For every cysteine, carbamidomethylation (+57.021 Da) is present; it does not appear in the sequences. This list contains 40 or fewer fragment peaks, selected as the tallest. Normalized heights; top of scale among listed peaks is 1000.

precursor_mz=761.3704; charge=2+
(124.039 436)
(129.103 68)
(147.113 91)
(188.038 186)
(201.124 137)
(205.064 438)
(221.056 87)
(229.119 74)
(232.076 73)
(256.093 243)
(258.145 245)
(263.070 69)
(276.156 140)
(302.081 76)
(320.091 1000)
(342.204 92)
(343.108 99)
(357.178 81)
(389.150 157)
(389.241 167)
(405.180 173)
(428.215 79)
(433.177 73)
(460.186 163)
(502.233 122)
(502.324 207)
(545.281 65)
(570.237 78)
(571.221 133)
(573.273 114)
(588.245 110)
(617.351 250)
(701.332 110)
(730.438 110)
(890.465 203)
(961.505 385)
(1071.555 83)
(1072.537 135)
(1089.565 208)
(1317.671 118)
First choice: GM[+15.9949]DLQACIDLIEK
Confidence: firm, 99%
Mods: oxidation on M2
Molecular formula: C63H108N16O23S2
Monoisotopic mass: 1520.7215 Da
Mass error: +3.1 ppm
Explained intensity: 80%
Bond coverage: 11 of 12
Marked peaks:
- 129.103: y1-H2O
- 147.113: y1
- 201.124: internal DL-CO
- 205.064: b2
- 229.119: internal DL
- 232.076: internal AC
- 256.093: b3-CH4SO
- 258.145: y2-H2O
- 263.070: internal M[+15.9949]D
- 276.156: y2
- 302.081: b3-H2O
- 320.091: b3
- 342.204: internal IDL
- 357.178: internal DLQ
- 389.150: internal CID
- 389.241: y3
- 405.180: a4
- 428.215: internal DLQA
- 433.177: b4
- 460.186: internal ACID
- 502.233: internal CIDL
- 502.324: y4
- 545.281: y9++
- 617.351: y5
- 730.438: y6
- 890.465: y7
- 961.505: y8
- 1071.555: y9-H2O
- 1072.537: y9-NH3
- 1089.565: y9
- 1317.671: y11

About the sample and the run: The sample was obtained from Homo sapiens. The sample: clinical group: histologically normal; time: adult; material: heart; extract: basic reversed-phase peptide fractionation; method: basic reversed-phase fractionation, LTQ Orbitrap Elite; fraction: 07. Dissociation method: HCD.